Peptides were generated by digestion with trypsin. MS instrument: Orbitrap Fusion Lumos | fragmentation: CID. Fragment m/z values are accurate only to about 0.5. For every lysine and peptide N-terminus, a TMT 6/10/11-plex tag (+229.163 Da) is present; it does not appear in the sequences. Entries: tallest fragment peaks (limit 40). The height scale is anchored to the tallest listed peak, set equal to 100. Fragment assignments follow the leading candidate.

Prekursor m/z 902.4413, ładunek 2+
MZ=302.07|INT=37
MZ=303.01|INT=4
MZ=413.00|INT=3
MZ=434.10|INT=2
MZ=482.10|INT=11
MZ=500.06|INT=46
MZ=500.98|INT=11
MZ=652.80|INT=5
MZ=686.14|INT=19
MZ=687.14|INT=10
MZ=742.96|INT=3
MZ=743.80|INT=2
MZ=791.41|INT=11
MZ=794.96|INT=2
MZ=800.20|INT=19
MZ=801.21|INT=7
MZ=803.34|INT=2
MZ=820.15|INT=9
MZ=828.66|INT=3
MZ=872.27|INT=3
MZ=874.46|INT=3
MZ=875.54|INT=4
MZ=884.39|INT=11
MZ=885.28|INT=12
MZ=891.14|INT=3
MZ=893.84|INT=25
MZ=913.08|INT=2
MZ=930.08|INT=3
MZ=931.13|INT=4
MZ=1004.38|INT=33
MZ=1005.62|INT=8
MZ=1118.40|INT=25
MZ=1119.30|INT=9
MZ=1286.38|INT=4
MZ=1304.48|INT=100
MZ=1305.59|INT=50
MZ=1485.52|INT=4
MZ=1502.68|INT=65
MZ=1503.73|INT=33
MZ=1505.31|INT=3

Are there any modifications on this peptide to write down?
No reportable modification.

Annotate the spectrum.
302.07 → y3+
482.10 → y5-H2O+
500.06 → y5+
500.98 → y5+ isotope
686.14 → y6+
800.20 → y7+
801.21 → y7+ isotope
820.15 → b6+
891.14 → b7+
1004.38 → b8+
1118.40 → b9+
1119.30 → b9+ isotope
1304.48 → b10+
1305.59 → b10+ isotope
1485.52 → b12-NH3+
1502.68 → b12+
1503.73 → b12+ isotope

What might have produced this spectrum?
VGDFGDAINWPTPGE (99%)